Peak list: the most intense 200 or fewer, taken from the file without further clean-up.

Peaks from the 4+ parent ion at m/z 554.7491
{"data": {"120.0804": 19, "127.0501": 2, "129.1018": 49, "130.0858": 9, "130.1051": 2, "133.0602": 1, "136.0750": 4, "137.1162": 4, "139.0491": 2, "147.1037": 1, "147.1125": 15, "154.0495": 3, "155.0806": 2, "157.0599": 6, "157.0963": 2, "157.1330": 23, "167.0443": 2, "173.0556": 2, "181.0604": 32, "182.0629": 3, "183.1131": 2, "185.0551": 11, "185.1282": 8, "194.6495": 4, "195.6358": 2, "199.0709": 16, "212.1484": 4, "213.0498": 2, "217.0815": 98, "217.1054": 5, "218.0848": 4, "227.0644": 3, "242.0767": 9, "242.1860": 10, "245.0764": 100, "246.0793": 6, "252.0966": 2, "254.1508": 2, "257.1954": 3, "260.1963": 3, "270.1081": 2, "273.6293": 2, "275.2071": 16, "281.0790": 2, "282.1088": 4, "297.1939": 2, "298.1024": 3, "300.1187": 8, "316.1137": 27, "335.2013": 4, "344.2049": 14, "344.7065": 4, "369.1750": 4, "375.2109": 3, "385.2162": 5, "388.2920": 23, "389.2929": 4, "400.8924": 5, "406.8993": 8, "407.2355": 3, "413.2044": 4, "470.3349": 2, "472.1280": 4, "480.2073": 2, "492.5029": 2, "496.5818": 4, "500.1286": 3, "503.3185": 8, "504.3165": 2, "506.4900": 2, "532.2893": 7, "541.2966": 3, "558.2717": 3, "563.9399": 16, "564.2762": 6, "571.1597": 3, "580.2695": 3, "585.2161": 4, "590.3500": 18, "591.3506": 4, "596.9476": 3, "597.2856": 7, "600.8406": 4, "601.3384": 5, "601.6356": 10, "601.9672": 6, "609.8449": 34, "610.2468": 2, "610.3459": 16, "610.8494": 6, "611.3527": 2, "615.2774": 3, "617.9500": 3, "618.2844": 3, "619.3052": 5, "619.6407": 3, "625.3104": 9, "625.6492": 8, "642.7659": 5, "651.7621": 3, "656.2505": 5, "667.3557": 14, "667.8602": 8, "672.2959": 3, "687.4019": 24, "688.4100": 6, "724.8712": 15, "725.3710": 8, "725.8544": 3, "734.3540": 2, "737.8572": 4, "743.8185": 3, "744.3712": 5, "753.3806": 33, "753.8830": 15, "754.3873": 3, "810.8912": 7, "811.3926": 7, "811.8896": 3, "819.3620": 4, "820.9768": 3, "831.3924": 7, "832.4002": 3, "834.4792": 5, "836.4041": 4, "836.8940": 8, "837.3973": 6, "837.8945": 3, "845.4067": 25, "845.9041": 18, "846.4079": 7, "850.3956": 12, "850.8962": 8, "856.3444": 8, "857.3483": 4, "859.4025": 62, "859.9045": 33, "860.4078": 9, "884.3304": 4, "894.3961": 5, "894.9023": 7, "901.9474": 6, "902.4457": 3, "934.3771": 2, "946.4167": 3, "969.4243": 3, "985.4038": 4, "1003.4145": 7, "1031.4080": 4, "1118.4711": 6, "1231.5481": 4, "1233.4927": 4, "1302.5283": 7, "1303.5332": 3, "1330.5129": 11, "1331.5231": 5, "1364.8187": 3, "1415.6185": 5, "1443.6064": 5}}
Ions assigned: 147.1125 -> y1+ +K; 275.2071 -> y2+ +K; 388.2920 -> y3+ +L; 194.6495 -> y3++; 503.3185 -> y4+ +D; 590.3500 -> y5+ +S; 687.4019 -> y6+ +P; 344.2049 -> y6++; 609.8449 -> y10++; 406.8993 -> y10+++; 667.3557 -> y11++ +D; 724.8712 -> y12++ +D; 753.3806 -> y13++ +G; 810.8912 -> y14++ +D; 894.3961 -> y15++ +S[+79.9663]; 245.0764 -> b2+ +DE; 316.1137 -> b3+ +A; 129.1018 -> y1-H2O+; 130.0858 -> y1-NH3+; 257.1954 -> y2-H2O+; 335.2013 -> y6-H2O++; 600.8406 -> y10-H2O++; 744.3712 -> y13-H2O++; 845.4067 -> y15-H3PO4++; 901.9474 -> y16-H3PO4++; 227.0644 -> b2-H2O+; 298.1024 -> b3-H2O+; 642.7659 -> b12-H3PO4++; 217.0815 -> a2+; 157.1330 -> int(AL-CO); 173.0556 -> int(DG); 185.1282 -> int(AL); 242.1860 -> int(LK); 282.1088 -> int(PSD-H2O); 300.1187 -> int(PSD); 385.2162 -> int(DLR); 413.2044 -> int(PSDL); 532.2893 -> int(LRDF); 541.2966 -> int(PSDLK); 120.0804 -> Imm-F; 130.1051 -> y1-H2O+ isotope; 218.0848 -> a2+ isotope; 246.0793 -> b2+ isotope; 344.7065 -> y6++ isotope; 389.2929 -> y3+ isotope; 407.2355 -> y10+++ isotope; 504.3165 -> y4+ isotope; 591.3506 -> y5+ isotope; 601.3384 -> y10-H2O++ isotope; 610.3459 -> y10++ isotope; 610.8494 -> y10++ 2nd isotope; 611.3527 -> y10++ 3rd isotope; 667.8602 -> y11++ isotope; 688.4100 -> y6+ isotope; 725.3710 -> y12++ isotope; 753.8830 -> y13++ isotope; 754.3873 -> y13++ 2nd isotope; 811.3926 -> y14++ isotope; 811.8896 -> y14++ 2nd isotope; 845.9041 -> y15-H3PO4++ isotope; 846.4079 -> y15-H3PO4++ 2nd isotope; 894.9023 -> y15++ isotope; 902.4457 -> y16-H3PO4++ isotope
Best hit: DEALS[+79.9663]DGDDLRDFPSDLKK
Confidence: 99%
PTMs: phosphorylation on S5
Elemental formula: C90H143N24O39P
Explained intensity: 60%
Neutral mass: 2214.967 Da

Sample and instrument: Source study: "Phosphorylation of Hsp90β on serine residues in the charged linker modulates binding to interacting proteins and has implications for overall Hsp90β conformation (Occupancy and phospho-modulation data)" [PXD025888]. Material from Homo sapiens was analysed. Mass spectrometer used: Orbitrap Fusion.